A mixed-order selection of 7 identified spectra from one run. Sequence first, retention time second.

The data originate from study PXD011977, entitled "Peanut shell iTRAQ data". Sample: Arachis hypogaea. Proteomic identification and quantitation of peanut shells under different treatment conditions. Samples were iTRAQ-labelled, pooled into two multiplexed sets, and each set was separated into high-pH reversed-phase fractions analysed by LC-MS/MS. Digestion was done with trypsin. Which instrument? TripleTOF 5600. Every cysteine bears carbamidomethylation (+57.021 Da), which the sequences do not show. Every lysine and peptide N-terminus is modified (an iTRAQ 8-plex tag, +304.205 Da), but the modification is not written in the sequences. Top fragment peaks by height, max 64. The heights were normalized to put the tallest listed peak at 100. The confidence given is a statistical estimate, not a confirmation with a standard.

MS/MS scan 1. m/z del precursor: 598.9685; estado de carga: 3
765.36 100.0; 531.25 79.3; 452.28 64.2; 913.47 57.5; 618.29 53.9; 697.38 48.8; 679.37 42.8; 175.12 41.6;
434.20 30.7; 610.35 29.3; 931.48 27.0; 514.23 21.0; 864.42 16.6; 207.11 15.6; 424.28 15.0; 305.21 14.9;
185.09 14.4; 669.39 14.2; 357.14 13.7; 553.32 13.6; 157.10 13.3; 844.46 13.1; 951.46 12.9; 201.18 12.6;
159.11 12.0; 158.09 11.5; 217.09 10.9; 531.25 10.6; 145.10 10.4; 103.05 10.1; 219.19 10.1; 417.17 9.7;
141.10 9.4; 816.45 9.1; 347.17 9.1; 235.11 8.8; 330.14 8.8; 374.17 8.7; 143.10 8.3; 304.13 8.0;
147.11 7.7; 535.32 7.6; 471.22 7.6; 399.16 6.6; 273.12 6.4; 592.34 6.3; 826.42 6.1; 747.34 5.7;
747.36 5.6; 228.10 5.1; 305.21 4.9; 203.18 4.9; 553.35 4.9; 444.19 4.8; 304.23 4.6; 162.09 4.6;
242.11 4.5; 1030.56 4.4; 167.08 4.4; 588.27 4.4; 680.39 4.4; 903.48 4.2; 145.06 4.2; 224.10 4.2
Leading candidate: FTGSFSVFSPSGDR
Probability correct: 99%
Explained peaks:
internal-GS: 145.06
internal-SP-CO: 157.10
y1-NH3: 158.09
internal-SP-H2O: 167.08
y1: 175.12
internal-SP: 185.09
internal-SF-CO: 207.11
internal-PSG-H2O: 224.10
internal-SF: 235.11
internal-PSG: 242.11
y2-NH3: 273.12
intact tag: 305.21
y3-NH3: 330.14
y3: 347.17
internal-PSGD: 357.14
y7-H2O^2: 374.17
y4-NH3: 417.17
a1: 424.28
y4: 434.20
b1: 452.28
y5-NH3: 514.23
y5: 531.25
b2-H2O: 535.32
b2: 553.32
b3-H2O: 592.34
b3: 610.35
y6: 618.29
a4: 669.39
b4-H2O: 679.37
b4: 697.38
y7-H2O: 747.34
y7: 765.36
a5: 816.45
b5-H2O: 826.42
b5: 844.46
y8: 864.42
b6-H2O: 913.47
b6: 931.48
y9: 951.46
b7: 1030.56
Recorded at 34.9 min

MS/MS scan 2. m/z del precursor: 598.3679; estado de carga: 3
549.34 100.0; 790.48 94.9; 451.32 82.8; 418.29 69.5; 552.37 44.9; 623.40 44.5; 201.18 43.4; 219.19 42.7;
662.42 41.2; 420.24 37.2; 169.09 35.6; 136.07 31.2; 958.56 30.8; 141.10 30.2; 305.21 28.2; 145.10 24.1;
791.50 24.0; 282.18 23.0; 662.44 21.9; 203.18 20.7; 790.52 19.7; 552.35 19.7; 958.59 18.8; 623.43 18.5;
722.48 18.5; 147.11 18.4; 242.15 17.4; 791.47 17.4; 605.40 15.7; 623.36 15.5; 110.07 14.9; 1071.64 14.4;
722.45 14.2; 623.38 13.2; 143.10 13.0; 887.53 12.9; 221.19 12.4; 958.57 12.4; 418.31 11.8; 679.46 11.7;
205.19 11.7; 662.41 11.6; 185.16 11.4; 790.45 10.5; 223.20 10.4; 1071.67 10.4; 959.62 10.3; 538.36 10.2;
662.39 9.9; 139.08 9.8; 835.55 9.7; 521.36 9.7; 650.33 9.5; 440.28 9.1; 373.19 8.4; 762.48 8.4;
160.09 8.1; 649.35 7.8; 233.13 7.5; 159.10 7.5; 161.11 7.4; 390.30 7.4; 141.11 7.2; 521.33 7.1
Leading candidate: LMLQPALVATK
Probability correct: 99%
Explained peaks:
internal-LQ: 242.15
internal-PAL: 282.18
internal-MLQ: 373.19
a1: 390.30
b1: 418.29
y1: 451.32
b2: 549.34
y2: 552.37
y3-H2O: 605.40
y3: 623.40
b3: 662.42
y4: 722.48
a4: 762.48
b4: 790.48
y5: 835.55
b5: 887.53
b6: 958.57
b7: 1071.64
Recorded at 29.2 min

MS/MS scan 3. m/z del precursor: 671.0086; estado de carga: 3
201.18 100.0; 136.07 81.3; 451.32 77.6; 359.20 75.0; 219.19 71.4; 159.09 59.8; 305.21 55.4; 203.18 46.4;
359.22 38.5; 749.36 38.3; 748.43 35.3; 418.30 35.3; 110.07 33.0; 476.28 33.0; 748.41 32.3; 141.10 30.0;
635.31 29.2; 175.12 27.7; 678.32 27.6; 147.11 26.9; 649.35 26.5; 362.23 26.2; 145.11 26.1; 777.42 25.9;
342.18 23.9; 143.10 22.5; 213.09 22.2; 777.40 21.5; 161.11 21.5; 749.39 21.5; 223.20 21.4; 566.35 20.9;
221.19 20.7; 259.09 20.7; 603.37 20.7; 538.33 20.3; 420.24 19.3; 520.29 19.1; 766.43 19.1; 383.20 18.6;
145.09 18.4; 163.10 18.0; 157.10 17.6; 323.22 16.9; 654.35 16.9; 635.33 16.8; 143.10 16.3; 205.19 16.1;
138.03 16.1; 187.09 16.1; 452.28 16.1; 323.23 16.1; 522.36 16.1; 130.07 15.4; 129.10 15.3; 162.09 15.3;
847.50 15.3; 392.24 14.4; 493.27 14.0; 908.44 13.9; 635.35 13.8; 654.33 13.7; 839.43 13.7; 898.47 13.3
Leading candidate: TNEQIEGWAGFDPSR
Probability correct: 99%
Explained peaks:
immonium W: 159.09
y1: 175.12
intact tag: 305.21
y3-NH3: 342.18
y3: 359.20
b2: 520.29
b3: 649.35
y6: 678.32
y7: 749.36
b4: 777.40
Recorded at 28.5 min

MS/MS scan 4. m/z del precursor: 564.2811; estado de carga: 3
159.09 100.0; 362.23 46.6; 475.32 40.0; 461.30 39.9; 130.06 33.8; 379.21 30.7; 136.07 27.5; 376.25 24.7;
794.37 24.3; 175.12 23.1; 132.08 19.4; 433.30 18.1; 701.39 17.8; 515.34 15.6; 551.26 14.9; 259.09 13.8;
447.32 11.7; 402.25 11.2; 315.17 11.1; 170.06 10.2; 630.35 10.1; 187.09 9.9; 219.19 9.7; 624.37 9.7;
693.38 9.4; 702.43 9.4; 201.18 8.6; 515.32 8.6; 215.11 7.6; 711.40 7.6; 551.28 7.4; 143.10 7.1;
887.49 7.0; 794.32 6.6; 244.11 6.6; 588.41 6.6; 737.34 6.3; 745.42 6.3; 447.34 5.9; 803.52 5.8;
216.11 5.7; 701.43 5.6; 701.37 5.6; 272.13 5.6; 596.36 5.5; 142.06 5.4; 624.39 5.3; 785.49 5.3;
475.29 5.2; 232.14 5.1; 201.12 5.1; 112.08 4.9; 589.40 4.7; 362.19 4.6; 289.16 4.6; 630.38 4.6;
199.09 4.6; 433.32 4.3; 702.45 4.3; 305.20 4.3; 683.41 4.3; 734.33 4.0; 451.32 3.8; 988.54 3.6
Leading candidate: GVYSWGWGDFGR
Probability correct: 99%
Explained peaks:
immonium Y: 136.07
immonium W: 159.09
y1: 175.12
y2-NH3: 215.11
internal-WG-CO: 216.11
y2: 232.14
internal-WG: 244.11
y3-NH3: 362.19
b1: 362.23
y3: 379.21
a2: 433.30
b2: 461.30
y5: 551.26
b3: 624.37
b4-H2O: 693.38
b4: 711.40
y6: 737.34
y7: 794.37
Recorded at 38.8 min

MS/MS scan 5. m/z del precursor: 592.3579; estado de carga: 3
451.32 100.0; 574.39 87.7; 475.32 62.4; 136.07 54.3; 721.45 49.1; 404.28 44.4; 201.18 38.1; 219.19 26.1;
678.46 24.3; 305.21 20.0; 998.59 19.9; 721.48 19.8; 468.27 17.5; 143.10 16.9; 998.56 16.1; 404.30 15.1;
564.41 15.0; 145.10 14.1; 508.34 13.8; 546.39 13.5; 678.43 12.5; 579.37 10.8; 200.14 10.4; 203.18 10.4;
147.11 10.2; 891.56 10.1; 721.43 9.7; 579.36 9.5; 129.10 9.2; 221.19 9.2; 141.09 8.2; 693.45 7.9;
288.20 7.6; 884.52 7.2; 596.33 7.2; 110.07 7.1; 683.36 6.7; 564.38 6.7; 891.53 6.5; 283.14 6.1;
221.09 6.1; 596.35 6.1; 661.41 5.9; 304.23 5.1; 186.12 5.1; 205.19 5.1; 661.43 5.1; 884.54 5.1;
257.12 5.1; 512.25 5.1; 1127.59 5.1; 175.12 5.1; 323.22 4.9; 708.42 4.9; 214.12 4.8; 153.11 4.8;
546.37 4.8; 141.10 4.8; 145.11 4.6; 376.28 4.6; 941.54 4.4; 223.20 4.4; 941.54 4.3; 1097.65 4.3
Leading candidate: VAVFYGGVNIK
Probability correct: 99%
Explained peaks:
immonium Y: 136.07
internal-VN: 214.12
internal-YG: 221.09
a1: 376.28
b1: 404.28
y1: 451.32
b2: 475.32
a3: 546.39
y2: 564.41
b3: 574.39
y3-NH3: 661.41
y3: 678.46
b4: 721.45
b5: 884.52
y6: 891.56
b6: 941.54
b7: 998.56
b8: 1097.65
Recorded at 31.9 min

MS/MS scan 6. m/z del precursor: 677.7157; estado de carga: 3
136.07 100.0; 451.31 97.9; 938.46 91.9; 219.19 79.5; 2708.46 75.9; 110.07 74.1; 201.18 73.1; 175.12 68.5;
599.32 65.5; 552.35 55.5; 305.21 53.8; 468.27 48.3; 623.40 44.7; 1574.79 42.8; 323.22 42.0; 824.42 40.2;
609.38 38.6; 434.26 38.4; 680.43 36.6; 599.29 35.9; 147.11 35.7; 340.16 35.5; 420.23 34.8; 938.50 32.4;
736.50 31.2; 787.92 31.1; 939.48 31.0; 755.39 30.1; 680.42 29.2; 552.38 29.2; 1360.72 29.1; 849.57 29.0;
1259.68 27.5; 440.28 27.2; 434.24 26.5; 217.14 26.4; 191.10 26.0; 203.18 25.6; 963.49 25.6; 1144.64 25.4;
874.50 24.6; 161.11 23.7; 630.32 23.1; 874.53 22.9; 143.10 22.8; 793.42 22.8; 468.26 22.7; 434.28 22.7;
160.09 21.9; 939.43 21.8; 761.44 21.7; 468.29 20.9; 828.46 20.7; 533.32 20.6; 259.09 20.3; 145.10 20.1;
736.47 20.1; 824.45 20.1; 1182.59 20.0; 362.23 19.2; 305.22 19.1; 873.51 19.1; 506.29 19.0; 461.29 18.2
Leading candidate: YMPQNPFIIATK
Probability correct: 99%
Explained peaks:
immonium Y: 136.07
internal-PQN: 340.16
a1: 440.28
y1: 451.31
b1: 468.27
y2: 552.35
b2: 599.32
y3: 623.40
y4: 736.50
b4: 824.42
y5: 849.57
b5: 938.46
b7: 1182.59
Recorded at 35.1 min

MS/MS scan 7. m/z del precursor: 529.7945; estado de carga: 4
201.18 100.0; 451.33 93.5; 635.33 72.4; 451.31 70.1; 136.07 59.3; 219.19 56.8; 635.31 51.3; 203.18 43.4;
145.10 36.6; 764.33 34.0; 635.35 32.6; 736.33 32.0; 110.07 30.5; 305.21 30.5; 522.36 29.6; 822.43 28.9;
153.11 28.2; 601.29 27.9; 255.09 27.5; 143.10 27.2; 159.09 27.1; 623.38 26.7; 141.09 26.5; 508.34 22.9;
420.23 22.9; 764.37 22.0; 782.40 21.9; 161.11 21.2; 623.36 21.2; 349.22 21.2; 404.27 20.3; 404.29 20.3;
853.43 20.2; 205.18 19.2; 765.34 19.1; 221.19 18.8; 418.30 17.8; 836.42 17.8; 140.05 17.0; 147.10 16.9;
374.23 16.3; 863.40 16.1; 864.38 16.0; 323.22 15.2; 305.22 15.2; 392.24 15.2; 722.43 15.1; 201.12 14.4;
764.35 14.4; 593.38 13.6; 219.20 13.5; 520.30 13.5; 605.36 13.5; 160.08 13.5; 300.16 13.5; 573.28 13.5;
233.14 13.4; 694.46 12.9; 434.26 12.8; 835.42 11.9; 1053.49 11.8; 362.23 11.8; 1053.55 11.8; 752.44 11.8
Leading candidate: SQDFAAEVAAQTAAK
Probability correct: 99%
Explained peaks:
b1: 392.24
y1: 451.33
b2: 520.30
y2: 522.36
y10-H2O^2: 623.36
b3: 635.33
b4: 782.40
b5-H2O: 835.42
b5-NH3: 836.42
b5: 853.43
Recorded at 22.9 min